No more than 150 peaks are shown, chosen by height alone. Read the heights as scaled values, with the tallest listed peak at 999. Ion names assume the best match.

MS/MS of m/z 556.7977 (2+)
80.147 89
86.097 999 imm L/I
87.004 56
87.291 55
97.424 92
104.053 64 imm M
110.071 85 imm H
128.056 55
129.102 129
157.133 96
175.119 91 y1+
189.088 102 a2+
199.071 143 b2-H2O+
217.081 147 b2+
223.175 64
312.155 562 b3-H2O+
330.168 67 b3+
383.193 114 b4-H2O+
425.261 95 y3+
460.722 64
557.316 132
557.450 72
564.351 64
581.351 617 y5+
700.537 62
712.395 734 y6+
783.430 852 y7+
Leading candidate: ESLAMGVHLR 99%
Modified residues: none | Matched intensity: 82% | Bonds covered: 6 of 9 | Protein: Adenosylmethionine-8-amino-7-oxononanoate aminotransferase (bioA, A0A060HGF1) | Protein positions: 411-420 | Measured neutral mass: 1111.581 Da

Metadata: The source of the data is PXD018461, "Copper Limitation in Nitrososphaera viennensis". The sample under study is from Nitrososphaera viennensis EN76. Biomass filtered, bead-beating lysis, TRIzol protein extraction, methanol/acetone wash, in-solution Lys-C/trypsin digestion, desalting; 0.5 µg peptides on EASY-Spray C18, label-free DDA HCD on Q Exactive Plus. The proteins underwent trypsin digestion. Instrument: Q Exactive Plus. Multiply charged fragments may be listed at their singly charged m/z, since the data were charge-deconvoluted.